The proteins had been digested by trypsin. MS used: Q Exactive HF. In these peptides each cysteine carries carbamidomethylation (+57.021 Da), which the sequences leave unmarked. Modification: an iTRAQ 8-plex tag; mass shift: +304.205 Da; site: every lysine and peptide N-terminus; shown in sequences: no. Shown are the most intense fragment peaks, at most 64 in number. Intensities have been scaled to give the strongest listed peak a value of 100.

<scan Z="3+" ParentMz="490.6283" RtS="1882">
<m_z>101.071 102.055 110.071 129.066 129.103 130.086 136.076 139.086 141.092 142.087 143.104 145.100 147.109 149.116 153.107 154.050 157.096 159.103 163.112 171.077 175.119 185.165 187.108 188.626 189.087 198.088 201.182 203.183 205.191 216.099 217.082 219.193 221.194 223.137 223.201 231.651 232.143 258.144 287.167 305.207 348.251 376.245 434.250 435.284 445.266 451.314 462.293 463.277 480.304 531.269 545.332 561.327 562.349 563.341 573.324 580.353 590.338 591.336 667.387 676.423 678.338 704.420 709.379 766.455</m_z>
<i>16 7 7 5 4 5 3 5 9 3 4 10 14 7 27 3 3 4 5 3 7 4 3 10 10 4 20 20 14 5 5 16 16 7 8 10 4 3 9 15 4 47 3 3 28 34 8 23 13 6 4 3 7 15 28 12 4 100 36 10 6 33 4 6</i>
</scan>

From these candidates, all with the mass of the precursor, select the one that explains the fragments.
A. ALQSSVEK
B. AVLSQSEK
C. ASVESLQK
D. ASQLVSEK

Candidate D. Counting the matched b and y ions gives 5 for A, 4 for B, 4 for C and 8 for D.

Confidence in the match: near certain, 99%
Ion assignments: 451.314 -> y1; 580.353 -> y2; 667.387 -> y3; 766.455 -> y4; 376.245 -> b1; 463.277 -> b2; 591.336 -> b3; 704.420 -> b4; 562.349 -> y2-18; 445.266 -> b2-18; 573.324 -> b3-18; 348.251 -> a1; 435.284 -> a2; 563.341 -> a3; 676.423 -> a4; 187.108 -> int VS; 189.087 -> int SE-28; 217.082 -> int SE; 101.071 -> immonium Q; 102.055 -> immonium E